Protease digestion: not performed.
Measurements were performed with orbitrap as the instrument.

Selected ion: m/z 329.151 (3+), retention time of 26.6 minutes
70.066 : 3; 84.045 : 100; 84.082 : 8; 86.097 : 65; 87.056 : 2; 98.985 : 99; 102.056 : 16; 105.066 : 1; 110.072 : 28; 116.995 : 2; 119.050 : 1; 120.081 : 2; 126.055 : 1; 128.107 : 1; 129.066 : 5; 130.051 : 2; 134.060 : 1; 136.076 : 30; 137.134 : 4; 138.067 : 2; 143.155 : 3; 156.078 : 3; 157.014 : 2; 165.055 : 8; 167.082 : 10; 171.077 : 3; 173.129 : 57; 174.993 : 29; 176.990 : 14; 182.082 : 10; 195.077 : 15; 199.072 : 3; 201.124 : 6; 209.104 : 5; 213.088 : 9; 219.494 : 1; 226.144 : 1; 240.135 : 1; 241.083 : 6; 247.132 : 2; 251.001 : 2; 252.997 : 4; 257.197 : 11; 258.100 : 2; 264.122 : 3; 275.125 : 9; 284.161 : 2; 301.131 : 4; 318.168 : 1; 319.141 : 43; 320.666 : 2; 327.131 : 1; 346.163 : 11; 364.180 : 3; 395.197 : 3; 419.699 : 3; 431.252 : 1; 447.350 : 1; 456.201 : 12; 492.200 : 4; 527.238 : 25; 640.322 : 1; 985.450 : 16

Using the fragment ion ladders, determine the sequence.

Precursor record: m/z 329.151 | charge 3+ | neutral mass 984.431 Da.

y series from the C-terminal end, starting value H2O + H+ (19.018):
y1 182.082: +163.064 = Y
y2 319.141: +137.059 = H
y3 456.201: +137.060 = H
y4 527.238: +71.037 = A
y5 640.322: +113.084 = L/I
Last y -> MH+ (whole peptide): 345.12 = a stretch that the mass alone does not identify

These singly charged ions give only part of the sequence: [345.12 Da]LAHHY. Read L as L or I.

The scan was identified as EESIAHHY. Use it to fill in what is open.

- EES: calculated 345.117, observed 345.12
Whole peptide: calculated 984.430 Da, measured 984.431.

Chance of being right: 99%
Peak identities: 84.045 immonium E-H2O, 86.097 immonium L/I, 102.056 a1, 110.072 immonium H, 136.076 immonium Y, 182.082 y1, 241.083 b2-H2O, 264.122 y4²⁺, 301.131 y2-H2O, 319.141 y2, 320.666 y5²⁺, 346.163 int AHH, 364.180 y6²⁺, 419.699 y7-H2O²⁺, 456.201 y3, 527.238 y4, 640.322 y5